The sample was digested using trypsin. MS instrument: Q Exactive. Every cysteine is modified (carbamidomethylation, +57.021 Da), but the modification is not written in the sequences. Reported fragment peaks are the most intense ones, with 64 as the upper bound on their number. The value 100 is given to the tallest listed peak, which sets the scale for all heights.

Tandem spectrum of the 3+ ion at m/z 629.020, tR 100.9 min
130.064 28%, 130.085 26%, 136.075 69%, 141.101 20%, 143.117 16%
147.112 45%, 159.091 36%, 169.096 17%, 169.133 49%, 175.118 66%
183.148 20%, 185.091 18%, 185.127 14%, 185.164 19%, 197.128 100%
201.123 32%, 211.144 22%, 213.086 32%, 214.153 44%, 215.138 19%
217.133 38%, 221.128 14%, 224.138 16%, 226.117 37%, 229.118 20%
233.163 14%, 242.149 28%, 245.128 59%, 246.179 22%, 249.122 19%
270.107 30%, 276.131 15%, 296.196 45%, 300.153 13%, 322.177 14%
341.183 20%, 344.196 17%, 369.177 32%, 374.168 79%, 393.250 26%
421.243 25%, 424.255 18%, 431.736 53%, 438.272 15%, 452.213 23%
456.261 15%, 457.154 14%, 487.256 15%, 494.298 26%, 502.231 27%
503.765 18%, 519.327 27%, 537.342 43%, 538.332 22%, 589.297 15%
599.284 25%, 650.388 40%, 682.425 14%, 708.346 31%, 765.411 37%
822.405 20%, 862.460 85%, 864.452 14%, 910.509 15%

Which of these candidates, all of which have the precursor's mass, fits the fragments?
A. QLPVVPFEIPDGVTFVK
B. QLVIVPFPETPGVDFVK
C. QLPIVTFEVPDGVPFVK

A, i.e. QLPVVPFEIPDGVTFVK.

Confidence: 99%
Peaks accounted for: y3++ at 197.13, y8+ at 862.46, int PFE at 374.17, y8++ at 431.74, int PVV at 296.20, y1+ at 147.11, a2+ at 214.15, b5+ at 537.34, y6+ at 650.39, y7+ at 765.41, int PDGV at 369.18, int PDG at 270.11, b2+ at 242.15, b5-H2O+ at 519.33, y1-NH3+ at 130.09, y3+ at 393.25, y4+ at 494.30, b4-NH3+ at 421.24, y2+ at 246.18, int VPF at 344.20, b2-H2O+ at 224.14, b8+ at 910.51, b4+ at 438.27, int PFEI at 487.26, b3-NH3+ at 322.18